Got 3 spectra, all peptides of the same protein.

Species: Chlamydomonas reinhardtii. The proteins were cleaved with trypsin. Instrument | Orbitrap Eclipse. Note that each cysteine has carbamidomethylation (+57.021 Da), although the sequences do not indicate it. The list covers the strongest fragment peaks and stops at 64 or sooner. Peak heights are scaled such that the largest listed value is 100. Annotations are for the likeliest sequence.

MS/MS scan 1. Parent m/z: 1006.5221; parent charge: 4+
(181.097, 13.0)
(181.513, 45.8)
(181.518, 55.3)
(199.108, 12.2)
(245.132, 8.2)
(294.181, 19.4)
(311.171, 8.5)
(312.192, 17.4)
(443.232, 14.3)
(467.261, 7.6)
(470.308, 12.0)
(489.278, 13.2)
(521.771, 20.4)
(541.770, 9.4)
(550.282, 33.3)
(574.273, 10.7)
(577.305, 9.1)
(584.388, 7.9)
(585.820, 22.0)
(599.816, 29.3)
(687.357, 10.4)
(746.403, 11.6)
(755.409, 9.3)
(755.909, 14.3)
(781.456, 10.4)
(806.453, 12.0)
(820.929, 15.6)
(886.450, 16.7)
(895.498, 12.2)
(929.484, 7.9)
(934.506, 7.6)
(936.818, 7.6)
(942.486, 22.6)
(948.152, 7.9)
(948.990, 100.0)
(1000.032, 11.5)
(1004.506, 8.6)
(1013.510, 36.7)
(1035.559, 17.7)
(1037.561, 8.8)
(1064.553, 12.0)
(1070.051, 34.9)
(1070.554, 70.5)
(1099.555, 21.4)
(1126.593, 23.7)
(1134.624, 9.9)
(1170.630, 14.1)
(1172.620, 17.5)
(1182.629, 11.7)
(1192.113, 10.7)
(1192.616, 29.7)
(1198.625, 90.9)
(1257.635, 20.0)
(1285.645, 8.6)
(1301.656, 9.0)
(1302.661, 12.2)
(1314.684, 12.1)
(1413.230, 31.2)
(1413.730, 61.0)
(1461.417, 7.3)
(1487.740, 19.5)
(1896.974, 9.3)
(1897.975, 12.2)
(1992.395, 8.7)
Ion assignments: y5 at 489.28, y8 +AFV at 806.45, y9 +Q at 934.51, y10 +T at 1035.56, y11 +H at 1172.62, y12 +E at 1301.66, y13 +W at 1487.74, y17 at 1896.97, y17^2 at 948.99, y18^2 +E at 1013.51, y19^2 +L at 1070.05, y20^2 +I at 1126.59, y21^2 +M at 1192.11, y22^2 +M at 1257.64, y25^2 +PTL at 1413.23, y25^3 at 942.49, b4 at 470.31, b7 +PDV at 781.46, b8 +N at 895.50, b9^2 +M(ox) at 521.77, b10 +G at 1099.56, b10^2 at 550.28, b11 +V at 1198.63, b11^2 at 599.82, b14^2 +PTL at 755.41, b15^2 +M at 820.93, b16^2 +M at 886.45, y18-18^2 at 1004.51, b10-17^2 at 541.77, b11-64 at 1134.62, b14-18^2 at 746.40, a11 at 1170.63, internal-PT-18 at 181.10, internal-PT at 199.11, internal-LM at 245.13, internal-PTL-18 at 294.18, internal-PNV at 311.17, internal-PTL at 312.19, internal-PTLM at 443.23, internal-PTLMM at 574.27, internal-PTLMMI at 687.36, b14^2 isotope at 755.91, y19^2 isotope at 1070.55, y21^2 isotope at 1192.62, y12 isotope at 1302.66, y25^2 isotope at 1413.73, y17 isotope at 1897.98
ID: SLIRPDVNM(ox)GVPTLMMILEPNVVWEHTQAFVSAVGR
Assignment confidence: almost certain
Other possibilities: none close

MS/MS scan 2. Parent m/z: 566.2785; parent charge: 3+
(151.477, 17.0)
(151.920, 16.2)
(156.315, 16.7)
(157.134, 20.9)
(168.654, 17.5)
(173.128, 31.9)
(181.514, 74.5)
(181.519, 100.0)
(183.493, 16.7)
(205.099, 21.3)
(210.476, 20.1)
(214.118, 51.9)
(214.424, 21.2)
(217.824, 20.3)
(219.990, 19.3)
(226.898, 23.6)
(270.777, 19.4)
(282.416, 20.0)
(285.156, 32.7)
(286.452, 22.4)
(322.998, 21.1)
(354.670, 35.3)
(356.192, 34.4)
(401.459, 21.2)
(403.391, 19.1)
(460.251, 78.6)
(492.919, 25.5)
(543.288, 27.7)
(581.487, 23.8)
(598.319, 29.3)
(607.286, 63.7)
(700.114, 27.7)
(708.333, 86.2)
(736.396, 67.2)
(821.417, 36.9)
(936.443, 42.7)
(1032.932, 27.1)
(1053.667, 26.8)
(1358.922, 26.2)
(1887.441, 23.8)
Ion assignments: y4 at 460.25, y5 +M(ox) at 607.29, y6 +T at 708.33, y6^2 at 354.67, y7 +L at 821.42, y8 +D at 936.44, b3 +AAA at 214.12, b4 +A at 285.16, b5 +A at 356.19, b7 +LE at 598.32, y5-64 at 543.29
ID: AAAAALEYDLTM(ox)GLDR
Assignment confidence: almost certain
Other possibilities: none close

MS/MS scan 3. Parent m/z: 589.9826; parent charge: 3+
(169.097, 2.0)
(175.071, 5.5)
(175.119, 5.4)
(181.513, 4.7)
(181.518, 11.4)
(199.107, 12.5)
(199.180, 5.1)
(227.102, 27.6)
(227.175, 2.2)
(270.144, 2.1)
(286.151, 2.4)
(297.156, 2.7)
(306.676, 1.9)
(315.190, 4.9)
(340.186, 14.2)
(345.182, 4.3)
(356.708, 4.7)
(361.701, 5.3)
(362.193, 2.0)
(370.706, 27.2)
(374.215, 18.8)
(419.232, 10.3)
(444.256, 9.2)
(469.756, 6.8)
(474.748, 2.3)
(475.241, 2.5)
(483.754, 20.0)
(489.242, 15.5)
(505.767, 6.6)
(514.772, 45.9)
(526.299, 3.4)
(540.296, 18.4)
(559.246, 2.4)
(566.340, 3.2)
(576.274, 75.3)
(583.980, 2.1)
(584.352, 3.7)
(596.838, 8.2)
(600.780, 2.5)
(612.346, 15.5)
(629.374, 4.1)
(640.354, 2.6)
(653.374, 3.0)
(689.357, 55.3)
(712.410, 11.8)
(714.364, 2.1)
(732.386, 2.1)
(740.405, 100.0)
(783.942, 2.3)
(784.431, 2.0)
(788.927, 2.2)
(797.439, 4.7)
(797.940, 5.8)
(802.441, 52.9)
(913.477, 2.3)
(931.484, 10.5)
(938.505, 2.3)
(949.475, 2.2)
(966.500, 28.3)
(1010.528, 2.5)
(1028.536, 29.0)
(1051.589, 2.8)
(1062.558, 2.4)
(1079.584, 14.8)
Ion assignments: y1 +R at 175.12, y3 +AQ at 374.22, y4 +D at 489.24, y5 +S at 576.27, y6 +L at 689.36, y6^2 at 345.18, y7 +L at 802.44, y8 +E at 931.48, y9 +P at 1028.54, y9^2 at 514.77, y14^2 at 797.44, b2 +SS at 175.07, b4 +LR at 444.26, b6 +PA at 612.35, b6^2 at 306.68, b7 +Q at 740.41, b7^2 at 370.71, b8^2 +P at 419.23, b9 +E at 966.50, b9^2 at 483.75, b10 +L at 1079.58, b10^2 at 540.30, b11^2 +L at 596.84, b12^2 +S at 640.35, y2-17 at 286.15, y5-17 at 559.25, y7-18 at 784.43, y8-18 at 913.48, y9-18 at 1010.53, y9-18^2 at 505.77, y13-17^2 at 732.39, y14-17^2 at 788.93, b3-18 at 270.14, b7-18^2 at 361.70, b7-17^2 at 362.19, b9-17 at 949.48, b9-18^2 at 474.75, b9-17^2 at 475.24, b10-17 at 1062.56, a6 at 584.35, a7 at 712.41, a9 at 938.51, a10 at 1051.59, precursor-18^3 at 583.98, internal-PA at 169.10, internal-PE-28 at 199.11, internal-LL-28 at 199.18, internal-PE at 227.10, internal-LL at 227.18, internal-PAQ at 297.16, internal-PEL at 340.19, y14^2 isotope at 797.94
ID: SSLRPAQPELLSDAQR
Assignment confidence: almost certain
Other possibilities: none close

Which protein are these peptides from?
Uncharacterized protein (CHLRE_05g243801v5, A0A2K3DSB2).